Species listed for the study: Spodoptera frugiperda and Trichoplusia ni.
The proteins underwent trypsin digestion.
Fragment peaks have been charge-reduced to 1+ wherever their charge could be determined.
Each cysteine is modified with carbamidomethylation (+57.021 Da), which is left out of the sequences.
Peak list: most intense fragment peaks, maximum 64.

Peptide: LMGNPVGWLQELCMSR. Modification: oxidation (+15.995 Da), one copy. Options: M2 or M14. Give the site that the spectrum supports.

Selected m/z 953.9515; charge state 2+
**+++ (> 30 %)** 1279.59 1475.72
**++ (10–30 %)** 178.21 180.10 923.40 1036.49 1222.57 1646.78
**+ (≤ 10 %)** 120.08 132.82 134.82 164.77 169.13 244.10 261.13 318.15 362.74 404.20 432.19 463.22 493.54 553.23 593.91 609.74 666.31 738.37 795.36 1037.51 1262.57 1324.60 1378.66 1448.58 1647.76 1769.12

Placement on M2 fits y9 at 1222.57, y10 at 1279.59 and y12 at 1475.72; placement on M14 does not. With the modification at M2, the peptide reads LM[+15.9949]GNPVGWLQELCMSR.

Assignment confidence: high, 99%
Peaks accounted for: {"553.23": "y4", "666.31": "y5", "795.36": "y6", "923.40": "y7", "1036.49": "y8", "1222.57": "y9", "1279.59": "y10", "1378.66": "y11", "1475.72": "y12", "738.37": "y12 2+", "1646.78": "y14", "261.13": "b2", "318.15": "b3", "432.19": "b4", "1262.57": "y10-NH3", "404.20": "a4"}